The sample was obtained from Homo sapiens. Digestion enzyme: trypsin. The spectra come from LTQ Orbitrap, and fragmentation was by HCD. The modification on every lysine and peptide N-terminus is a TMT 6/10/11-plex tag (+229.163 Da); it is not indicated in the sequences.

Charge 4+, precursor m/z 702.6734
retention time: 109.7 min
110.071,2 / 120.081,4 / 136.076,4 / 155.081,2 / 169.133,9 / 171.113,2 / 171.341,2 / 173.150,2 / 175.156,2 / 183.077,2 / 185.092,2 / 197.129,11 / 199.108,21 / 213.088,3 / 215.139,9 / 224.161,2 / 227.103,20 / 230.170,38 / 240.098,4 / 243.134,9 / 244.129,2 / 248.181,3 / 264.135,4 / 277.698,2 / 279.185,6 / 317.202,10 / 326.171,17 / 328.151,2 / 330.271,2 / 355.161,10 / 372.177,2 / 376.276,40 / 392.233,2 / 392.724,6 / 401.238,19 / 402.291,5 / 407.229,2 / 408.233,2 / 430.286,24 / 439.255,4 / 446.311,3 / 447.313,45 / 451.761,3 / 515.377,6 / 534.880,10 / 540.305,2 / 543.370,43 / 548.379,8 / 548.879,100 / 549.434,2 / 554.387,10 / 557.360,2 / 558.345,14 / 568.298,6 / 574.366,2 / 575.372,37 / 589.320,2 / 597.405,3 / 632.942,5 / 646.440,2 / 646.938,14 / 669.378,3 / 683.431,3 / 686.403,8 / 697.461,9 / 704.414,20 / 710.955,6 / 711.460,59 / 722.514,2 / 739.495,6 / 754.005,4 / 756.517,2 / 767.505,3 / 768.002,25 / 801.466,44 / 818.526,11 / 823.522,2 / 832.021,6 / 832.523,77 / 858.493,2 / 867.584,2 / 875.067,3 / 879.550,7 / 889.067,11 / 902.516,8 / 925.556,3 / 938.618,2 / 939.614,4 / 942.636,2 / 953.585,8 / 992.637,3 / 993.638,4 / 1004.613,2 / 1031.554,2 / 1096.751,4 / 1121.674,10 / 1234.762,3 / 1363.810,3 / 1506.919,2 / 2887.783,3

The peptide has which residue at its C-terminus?
That is lysine (K).

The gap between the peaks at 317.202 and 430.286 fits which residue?
The match is leucine or isoleucine (L/I): gap 113.084, residue mass 113.084.

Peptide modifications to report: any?
None.

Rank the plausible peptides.
SLLPVKPVEIEIETPEQAK
Certainty: firm

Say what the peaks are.
y1 (376.28); y2 (447.31); y2 2+ (224.16); y3 (575.37); y4 (704.41); y5 (801.47); y5 2+ (401.24); y6 (902.52); y6 2+ (451.76); y7 (1031.55); b1 (317.20); b2 (430.29); b3 (543.37); b5 (739.50); b6 (1096.75); b6 2+ (548.88); b7 2+ (597.41); b8 2+ (646.94); b9 2+ (711.46); b10 2+ (768.00); b11 2+ (832.52); b12 2+ (889.07); b13 2+ (953.59); y3-H2O (557.36); y3-NH3 (558.35); y4-H2O (686.40); y5-H2O 2+ (392.23); y5-NH3 2+ (392.72); b11-H2O 2+ (823.52); a2 (402.29); a3 (515.38); int PV-CO (169.13); int TP-CO (171.11); int PV (197.13); int TP (199.11); int EI-CO (215.14); int PE (227.10); int EI (243.13); int PVE (326.17); int ETP (328.15); int PEQ (355.16); int EIE (372.18); int PVEI (439.26); int PVK (554.39); int PVEIE (568.30); int KPVE (683.43); int PVKPVE (879.55); cleaved tag (230.17)